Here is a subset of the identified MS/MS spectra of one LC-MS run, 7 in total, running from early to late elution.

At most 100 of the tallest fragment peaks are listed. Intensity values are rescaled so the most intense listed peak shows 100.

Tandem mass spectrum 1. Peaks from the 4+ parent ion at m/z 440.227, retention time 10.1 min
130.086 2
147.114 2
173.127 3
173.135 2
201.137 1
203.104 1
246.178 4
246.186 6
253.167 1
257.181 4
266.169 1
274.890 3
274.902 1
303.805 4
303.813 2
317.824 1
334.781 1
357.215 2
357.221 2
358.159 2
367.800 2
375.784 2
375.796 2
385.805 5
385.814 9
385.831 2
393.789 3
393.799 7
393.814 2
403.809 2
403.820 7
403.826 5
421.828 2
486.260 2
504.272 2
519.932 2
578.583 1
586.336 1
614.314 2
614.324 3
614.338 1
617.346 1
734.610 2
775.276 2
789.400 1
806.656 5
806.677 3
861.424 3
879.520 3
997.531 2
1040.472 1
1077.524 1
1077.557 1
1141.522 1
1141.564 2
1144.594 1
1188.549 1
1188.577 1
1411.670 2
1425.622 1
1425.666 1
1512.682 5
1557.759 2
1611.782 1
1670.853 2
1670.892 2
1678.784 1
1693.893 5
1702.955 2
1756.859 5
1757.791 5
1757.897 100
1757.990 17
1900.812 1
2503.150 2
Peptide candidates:
* SLRQEM[Oxidation]HKDLEEVK	0.90
Fragment assignments: y1-NH3 (130.086) | y1 (147.114) | a2 (173.127) | y2 (246.178) | y3-H2O (357.215) | b3 (357.221) | y4-H2O (486.260) | y4 (504.272) | y12^3+ (519.932) | b5 (614.324) | y5 (617.346) | y8 (997.531) | b9 (1141.522) | b12 (1512.682) | y12 (1557.759) | b13 (1611.782) | y13 (1670.853)

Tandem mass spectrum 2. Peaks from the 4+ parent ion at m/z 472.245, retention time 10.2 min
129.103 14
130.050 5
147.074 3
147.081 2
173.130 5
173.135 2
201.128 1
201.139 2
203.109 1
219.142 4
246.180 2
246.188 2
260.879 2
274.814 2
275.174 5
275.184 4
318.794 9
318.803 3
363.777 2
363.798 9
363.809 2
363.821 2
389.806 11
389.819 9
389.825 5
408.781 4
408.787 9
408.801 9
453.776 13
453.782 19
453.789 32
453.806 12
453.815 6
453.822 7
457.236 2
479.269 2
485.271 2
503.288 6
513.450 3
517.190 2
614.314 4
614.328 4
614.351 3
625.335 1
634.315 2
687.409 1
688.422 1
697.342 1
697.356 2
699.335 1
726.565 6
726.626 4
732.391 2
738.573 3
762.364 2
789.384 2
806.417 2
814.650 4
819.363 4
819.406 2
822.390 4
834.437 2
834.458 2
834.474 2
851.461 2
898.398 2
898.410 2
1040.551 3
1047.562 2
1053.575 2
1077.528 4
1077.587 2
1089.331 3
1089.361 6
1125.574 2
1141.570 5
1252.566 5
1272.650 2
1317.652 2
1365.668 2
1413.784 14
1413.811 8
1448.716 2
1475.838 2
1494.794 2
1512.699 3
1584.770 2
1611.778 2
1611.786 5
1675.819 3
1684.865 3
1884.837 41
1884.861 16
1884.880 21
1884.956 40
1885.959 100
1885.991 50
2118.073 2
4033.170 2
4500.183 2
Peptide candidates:
* SLRQEM[Oxidation]HKDLEEVKQ	0.90
Fragment assignments: y1-NH3 (130.050) | y1 (147.074) | a2 (173.130) | y2 (275.174) | y4-H2O (485.271) | y4 (503.288) | y5-H2O (614.314) | b5 (614.328) | b7 (898.410) | y9 (1125.574) | y10 (1272.650) | b11-H2O (1365.668) | b12-CH4SO (1448.716) | b12 (1512.699) | b13 (1611.778)

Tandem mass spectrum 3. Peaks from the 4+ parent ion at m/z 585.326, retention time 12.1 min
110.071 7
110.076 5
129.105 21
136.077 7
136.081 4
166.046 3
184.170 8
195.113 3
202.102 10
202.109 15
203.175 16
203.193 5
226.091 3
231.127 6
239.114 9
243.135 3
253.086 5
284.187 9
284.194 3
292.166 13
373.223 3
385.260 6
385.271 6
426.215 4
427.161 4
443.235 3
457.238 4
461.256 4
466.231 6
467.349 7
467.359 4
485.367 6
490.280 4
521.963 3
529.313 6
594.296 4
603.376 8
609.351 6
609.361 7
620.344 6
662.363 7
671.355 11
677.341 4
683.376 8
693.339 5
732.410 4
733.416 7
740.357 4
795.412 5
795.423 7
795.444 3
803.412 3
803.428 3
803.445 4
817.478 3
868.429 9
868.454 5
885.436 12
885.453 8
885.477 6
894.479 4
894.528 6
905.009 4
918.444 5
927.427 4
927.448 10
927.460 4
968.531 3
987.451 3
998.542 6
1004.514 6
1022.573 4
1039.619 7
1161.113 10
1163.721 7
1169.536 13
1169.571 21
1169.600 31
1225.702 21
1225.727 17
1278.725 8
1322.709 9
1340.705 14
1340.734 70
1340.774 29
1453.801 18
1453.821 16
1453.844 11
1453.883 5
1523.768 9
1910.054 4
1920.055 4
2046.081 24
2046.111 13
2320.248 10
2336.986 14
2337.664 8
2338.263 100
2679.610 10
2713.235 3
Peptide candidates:
* YKHTLNQIDSVKVWPRRPT	0.99
Fragment assignments: imm(H) (110.071) | imm(Y) (136.077) | b2 (292.166) | y3 (373.223) | b7^2+ (443.235) | TLNQ internal (457.238) | y4 (529.313) | y5-NH3 (609.351) | y11-NH3^2+ (662.363) | y6-NH3 (795.423) | b7-NH3 (868.429) | b7 (885.453) | y7-NH3 (894.479) | y15^2+ (905.009) | b8 (998.542) | y8-NH3 (1022.573) | y8 (1039.619) | y10 (1225.727) | y11-H2O (1322.709) | y11 (1340.734) | y12 (1453.821) | y16 (1910.054) | parent (2338.263)

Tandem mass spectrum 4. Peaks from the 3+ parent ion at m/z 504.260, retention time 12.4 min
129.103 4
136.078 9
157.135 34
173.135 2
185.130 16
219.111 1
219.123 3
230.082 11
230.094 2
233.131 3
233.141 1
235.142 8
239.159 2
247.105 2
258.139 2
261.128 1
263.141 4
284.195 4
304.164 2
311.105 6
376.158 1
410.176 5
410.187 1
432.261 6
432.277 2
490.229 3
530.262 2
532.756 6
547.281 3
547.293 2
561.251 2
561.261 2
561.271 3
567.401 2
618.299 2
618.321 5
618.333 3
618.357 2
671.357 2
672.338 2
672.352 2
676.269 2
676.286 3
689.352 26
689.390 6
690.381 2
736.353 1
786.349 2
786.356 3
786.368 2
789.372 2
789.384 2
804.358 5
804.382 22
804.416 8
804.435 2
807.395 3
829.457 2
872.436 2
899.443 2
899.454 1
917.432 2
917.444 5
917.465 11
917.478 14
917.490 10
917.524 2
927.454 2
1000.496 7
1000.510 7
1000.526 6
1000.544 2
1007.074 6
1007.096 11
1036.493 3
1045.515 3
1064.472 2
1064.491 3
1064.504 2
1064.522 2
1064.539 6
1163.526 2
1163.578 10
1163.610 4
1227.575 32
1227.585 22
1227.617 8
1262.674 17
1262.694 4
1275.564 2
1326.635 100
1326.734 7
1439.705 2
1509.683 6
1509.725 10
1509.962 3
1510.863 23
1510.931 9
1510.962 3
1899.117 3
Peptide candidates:
* AIVYM[Oxidation]IDAADREK	0.99
Fragment assignments: y1-H2O (129.103) | imm(Y) (136.078) | a2 (157.135) | b2 (185.130) | M[Oxidation]I-CO internal (233.131) | VY-CO internal (235.142) | M[Oxidation]I internal (261.128) | VY internal (263.141) | b3 (284.195) | YM[Oxidation] internal (311.105) | VYM[Oxidation] internal (410.176) | y3 (432.261) | y4-NH3 (530.262) | y9^2+ (532.756) | y4 (547.281) | b11^2+ (618.299) | y5 (618.321) | y6-H2O (671.357) | y6-NH3 (672.338) | y6 (689.352) | y7-H2O (786.368) | y7 (804.382) | y8-H2O (899.454) | y8 (917.465) | y9-CH4SO (1000.510) | y9 (1064.504) | y10 (1227.575) | y11 (1326.635) | y12 (1439.705)

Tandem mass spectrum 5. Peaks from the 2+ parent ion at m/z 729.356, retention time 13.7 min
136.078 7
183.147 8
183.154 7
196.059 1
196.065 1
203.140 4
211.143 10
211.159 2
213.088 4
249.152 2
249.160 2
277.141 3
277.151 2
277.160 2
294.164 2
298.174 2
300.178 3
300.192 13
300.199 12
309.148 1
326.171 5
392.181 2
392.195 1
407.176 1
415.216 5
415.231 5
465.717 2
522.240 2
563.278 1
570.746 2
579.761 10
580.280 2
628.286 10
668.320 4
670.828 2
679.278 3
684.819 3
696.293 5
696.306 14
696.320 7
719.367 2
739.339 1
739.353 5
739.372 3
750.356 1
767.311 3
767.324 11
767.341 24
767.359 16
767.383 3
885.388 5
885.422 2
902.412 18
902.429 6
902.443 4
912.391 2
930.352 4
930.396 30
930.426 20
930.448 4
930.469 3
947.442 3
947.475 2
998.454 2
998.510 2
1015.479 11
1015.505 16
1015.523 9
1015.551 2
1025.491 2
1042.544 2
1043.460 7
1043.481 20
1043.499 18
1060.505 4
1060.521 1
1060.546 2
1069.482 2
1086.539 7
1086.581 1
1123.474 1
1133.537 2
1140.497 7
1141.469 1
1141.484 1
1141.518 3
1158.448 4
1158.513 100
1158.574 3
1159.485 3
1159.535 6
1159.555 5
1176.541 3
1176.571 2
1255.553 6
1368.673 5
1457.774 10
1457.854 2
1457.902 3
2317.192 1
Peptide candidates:
* RHGSEEAYIDPIA	0.99
Fragment assignments: imm(Y) (136.078) | PI-CO internal (183.147) | y2 (203.140) | PI internal (211.143) | DP internal (213.088) | YI-CO internal (249.160) | b2-NH3 (277.141) | YI internal (277.151) | b2 (294.164) | y3 (300.192) | IDP internal (326.171) | YID internal (392.181) | y4 (415.216) | b9^2+ (522.240) | b10-H2O^2+ (570.746) | b10^2+ (579.761) | b11^2+ (628.286) | b6-NH3 (679.278) | b12^2+ (684.819) | b6 (696.306) | b7 (767.341) | a8 (902.412) | b8-H2O (912.391) | b8 (930.396) | b9-H2O (1025.491) | b9 (1043.499) | b10-H2O (1140.497) | b10-NH3 (1141.484) | b10 (1158.513) | b11 (1255.553) | b12 (1368.673)

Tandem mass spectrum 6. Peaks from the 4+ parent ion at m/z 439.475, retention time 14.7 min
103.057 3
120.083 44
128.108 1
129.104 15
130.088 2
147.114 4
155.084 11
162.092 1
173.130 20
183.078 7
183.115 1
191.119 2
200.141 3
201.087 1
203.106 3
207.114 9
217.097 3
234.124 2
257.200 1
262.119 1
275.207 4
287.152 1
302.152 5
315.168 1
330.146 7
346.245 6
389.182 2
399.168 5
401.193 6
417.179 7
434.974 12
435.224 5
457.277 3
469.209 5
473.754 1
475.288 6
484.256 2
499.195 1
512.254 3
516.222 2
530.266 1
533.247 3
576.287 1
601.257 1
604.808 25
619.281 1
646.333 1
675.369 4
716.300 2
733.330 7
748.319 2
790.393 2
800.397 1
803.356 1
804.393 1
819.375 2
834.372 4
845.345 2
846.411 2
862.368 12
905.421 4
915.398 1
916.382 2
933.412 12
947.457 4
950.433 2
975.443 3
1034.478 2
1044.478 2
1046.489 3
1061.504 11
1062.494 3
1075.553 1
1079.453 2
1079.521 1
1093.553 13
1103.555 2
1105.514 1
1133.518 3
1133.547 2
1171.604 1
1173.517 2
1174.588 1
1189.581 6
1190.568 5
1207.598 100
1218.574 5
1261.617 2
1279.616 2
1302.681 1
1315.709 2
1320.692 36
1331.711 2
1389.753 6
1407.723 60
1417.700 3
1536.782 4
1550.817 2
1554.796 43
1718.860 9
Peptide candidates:
* EAFSINFRDAEEAKK	0.99
Fragment assignments: imm(F) (120.083) | y1-H2O (129.104) | y1-NH3 (130.088) | y1 (147.114) | b2-H2O (183.078) | AK internal (200.141) | b2 (201.087) | NF-CO internal (234.124) | NF internal (262.119) | y2 (275.207) | SIN internal (315.168) | b3-H2O (330.146) | y3 (346.245) | b4-H2O (417.179) | parent-H2O^4+ (434.974) | parent-NH3^4+ (435.224) | y4-H2O (457.277) | y8^2+ (473.754) | y4 (475.288) | b5-H2O (530.266) | NFRD internal (533.247) | b10^2+ (576.287) | y6 (675.369) | y7 (790.393) | b9-H2O (1062.494) | y9-H2O (1075.553) | y9 (1093.553) | b10-H2O (1133.547) | y10-H2O (1189.581) | y10-NH3 (1190.568) | y10 (1207.598) | y11-H2O (1302.681) | y11 (1320.692) | y12 (1407.723) | y13-H2O (1536.782) | y13 (1554.796)

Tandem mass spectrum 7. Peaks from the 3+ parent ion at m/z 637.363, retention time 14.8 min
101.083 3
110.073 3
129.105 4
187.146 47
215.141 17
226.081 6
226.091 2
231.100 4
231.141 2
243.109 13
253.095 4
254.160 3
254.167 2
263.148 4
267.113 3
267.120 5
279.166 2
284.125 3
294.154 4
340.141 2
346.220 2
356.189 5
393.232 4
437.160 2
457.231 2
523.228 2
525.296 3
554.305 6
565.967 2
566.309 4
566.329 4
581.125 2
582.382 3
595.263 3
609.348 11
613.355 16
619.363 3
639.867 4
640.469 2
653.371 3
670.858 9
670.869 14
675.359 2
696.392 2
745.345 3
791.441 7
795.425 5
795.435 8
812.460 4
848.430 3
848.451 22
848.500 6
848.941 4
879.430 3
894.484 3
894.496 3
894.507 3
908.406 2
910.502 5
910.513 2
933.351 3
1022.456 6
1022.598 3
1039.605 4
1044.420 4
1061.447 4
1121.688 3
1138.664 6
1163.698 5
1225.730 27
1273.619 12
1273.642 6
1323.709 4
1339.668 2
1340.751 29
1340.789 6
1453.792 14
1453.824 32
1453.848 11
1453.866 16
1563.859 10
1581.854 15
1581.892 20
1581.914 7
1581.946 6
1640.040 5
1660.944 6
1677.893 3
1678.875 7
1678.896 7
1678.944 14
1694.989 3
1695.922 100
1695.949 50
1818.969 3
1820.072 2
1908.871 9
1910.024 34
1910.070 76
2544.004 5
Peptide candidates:
* TLNQIDSVKVWPRRPT	0.99
Fragment assignments: a2 (187.146) | b2 (215.141) | NQ internal (243.109) | PR internal (254.160) | y3-NH3 (356.189) | y5-NH3 (609.348) | y10^2+ (613.355) | y11^2+ (670.869) | y13^2+ (791.441) | y6-NH3 (795.425) | y6 (812.460) | y7-NH3 (894.496) | y8-NH3 (1022.598) | y8 (1039.605) | y9 (1138.664) | y10 (1225.730) | y11-NH3 (1323.709) | y11 (1340.751) | y12 (1453.824) | y13-H2O (1563.859) | y13 (1581.892) | y14-H2O (1677.893) | y14-NH3 (1678.896) | y14 (1695.922)

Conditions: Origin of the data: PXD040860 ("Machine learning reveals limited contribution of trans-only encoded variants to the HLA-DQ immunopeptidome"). Sample from Homo sapiens. Sample details: run type: fraction series; strain: IHW09084; material: HLA-homozygous B lymphoblastoid cells; medium: RPMI with 15% fetal bovine serum and sodium pyruvate; extract: HLA-DQ-bound peptides (SPVL3 antibody affinity eluate); fraction: RP-HPLC fraction 20. Digestion enzyme: none used. Spectra were acquired on TripleTOF 5600.